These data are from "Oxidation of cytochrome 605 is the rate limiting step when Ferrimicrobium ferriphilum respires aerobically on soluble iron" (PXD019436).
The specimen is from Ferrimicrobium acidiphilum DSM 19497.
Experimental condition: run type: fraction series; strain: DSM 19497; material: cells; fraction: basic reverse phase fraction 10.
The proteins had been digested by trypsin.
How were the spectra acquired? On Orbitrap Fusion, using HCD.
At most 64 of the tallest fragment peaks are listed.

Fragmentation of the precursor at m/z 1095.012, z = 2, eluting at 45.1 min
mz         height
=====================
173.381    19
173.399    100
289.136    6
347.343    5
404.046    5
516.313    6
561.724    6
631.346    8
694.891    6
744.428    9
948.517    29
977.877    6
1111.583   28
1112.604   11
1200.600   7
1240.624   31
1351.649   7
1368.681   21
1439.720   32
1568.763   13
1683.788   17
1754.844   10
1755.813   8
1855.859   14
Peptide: WFTADEAQEYGFIDQ[Deamidated]VIR
How sure: 0.95
Mods: deamidation on Q15 | Theoretical neutral mass: 2188.0113 Da | Intensity explained: 56% | Protein: ATP-dependent Clp protease proteolytic subunit (clpP1, A0A0D8FVW7) | Location: 191-208 | Organism: Ferrimicrobium acidiphilum | Observed mass: 2188.009 Da | Residues the ladder does not order: W1-F2, G11-F12, Q15-R18
What each peak is:
- 516.313: y4
- 631.346: y5
- 744.428: y6
- 948.517: y8
- 1111.583: y9
- 1240.624: y10
- 1368.681: y11
- 1439.720: y12
- 1568.763: y13
- 1683.788: y14
- 1754.844: y15
- 1855.859: y16
- 1351.649: y11-NH3